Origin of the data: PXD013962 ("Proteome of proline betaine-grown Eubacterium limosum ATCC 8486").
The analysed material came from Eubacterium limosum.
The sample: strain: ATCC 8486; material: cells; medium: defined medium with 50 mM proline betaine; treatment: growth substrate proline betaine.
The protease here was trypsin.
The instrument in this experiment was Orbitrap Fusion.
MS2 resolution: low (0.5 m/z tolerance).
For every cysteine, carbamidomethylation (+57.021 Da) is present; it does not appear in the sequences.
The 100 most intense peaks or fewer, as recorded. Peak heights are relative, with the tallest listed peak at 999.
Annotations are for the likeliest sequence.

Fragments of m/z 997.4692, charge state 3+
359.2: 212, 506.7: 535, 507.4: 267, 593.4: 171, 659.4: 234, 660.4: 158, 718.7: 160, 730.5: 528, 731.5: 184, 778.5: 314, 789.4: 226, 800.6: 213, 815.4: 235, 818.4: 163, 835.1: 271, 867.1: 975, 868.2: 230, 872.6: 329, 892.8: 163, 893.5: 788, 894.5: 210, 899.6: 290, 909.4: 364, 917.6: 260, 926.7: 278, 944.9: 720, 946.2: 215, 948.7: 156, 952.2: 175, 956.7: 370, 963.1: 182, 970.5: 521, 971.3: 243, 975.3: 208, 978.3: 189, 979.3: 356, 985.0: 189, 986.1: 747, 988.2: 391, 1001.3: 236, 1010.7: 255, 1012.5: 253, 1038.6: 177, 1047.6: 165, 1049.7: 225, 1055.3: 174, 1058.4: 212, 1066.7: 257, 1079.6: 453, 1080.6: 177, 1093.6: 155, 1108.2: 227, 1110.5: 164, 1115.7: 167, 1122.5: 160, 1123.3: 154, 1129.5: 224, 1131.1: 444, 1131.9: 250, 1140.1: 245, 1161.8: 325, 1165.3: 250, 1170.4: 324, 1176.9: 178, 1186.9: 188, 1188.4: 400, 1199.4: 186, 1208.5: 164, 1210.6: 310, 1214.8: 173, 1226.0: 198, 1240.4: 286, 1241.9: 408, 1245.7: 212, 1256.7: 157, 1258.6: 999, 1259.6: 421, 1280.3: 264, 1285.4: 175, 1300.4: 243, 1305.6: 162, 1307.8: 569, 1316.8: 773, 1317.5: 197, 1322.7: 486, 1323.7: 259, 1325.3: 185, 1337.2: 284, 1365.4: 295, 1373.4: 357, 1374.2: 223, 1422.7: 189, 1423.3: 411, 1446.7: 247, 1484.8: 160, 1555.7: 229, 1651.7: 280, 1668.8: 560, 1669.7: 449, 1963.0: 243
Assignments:
359.2 y3
659.4 y5
730.5 y6
731.5 y6 M+1
778.5 b14 2+
818.4 y14 2+
835.1 b15 2+
867.1 y15 2+
893.5 y7
894.5 y7 M+1
899.6 b8
956.7 b17 2+
1049.7 b19 2+
1079.6 y9
1080.6 y9 M+1
1129.5 b10
1131.1 b20 2+
1208.5 y10
1258.6 b11
1259.6 b11 M+1
1305.6 y11-NH3
1307.8 b23-H2O 2+
1316.8 b23 2+
1322.7 y11
1323.7 y11 M+1
1325.3 y23 2+
1373.4 b24 2+
1422.7 b25 2+
1446.7 y25 2+
1555.7 b14
1668.8 b15
1669.7 b15 M+1
Top candidate: VLESNQDLDDEPEAINEDAYANWIVK - 99%
Modified residues: none
Molecular formula: C130H196N32O49
Theoretical neutral mass: 2989.3829 Da
Error: +1.0 ppm
Share of listed intensity explained: 41%
Bond coverage: 16 of 25
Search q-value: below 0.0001
Neutral mass: 2989.386 Da